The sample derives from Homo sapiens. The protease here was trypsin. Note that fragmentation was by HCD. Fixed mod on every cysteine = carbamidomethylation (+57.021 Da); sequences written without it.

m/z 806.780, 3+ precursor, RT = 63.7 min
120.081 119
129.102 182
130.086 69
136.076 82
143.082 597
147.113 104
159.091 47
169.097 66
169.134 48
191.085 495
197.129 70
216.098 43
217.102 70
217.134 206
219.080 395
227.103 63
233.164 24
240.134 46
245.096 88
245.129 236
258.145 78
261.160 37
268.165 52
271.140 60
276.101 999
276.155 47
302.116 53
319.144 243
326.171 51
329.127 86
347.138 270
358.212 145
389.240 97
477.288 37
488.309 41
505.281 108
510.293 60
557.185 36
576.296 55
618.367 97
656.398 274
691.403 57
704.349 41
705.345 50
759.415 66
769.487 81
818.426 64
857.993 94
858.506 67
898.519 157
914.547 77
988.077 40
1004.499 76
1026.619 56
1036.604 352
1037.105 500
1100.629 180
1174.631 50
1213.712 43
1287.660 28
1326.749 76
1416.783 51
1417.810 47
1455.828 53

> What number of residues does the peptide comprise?
A total of 21 residues.

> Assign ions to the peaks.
{"276.101": "b(3)", "1037.105": "y(17)^2 M+1", "191.085": "a(2)", "219.080": "b(2)", "1036.604": "y(17)^2", "656.398": "y(6)", "347.138": "b(4)", "319.144": "a(4)", "245.129": "internal PF", "217.134": "internal PF-28", "129.102": "y(1)-18", "1100.629": "y(19)^2", "898.519": "y(8)", "358.212": "internal PFI", "120.081": "immonium F", "505.281": "internal PFIF", "147.113": "y(1)", "618.367": "internal PFIFI", "389.240": "y(3)", "857.993": "y(14)^2", "329.127": "b(4)-18", "769.487": "y(7)", "258.145": "y(2)-18", "914.547": "y(15)^2", "1326.749": "y(11)", "130.086": "y(1)-17", "169.097": "internal AP", "510.293": "internal PAVLE", "1026.619": "y(9)", "268.165": "internal PAV", "159.091": "immonium W", "276.155": "y(2)", "704.349": "b(7)", "488.309": "y(4)", "988.077": "y(16)^2", "261.160": "internal FI", "233.164": "internal FI-28"}

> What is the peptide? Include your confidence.
SMGAPFIFIKNWKELPAVLEK
Reliability: confident
Other contenders: none close

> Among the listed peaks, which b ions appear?
b2, b3, b4 and b7.

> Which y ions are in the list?
y1, y2, y3, y4, y6, y7, y8, y9, y11, y14, y15, y16, y17 and y19.

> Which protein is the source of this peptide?
Ribitol-5-phosphate xylosyltransferase 1 (RXYLT1, Q9Y2B1), residues 378 to 398.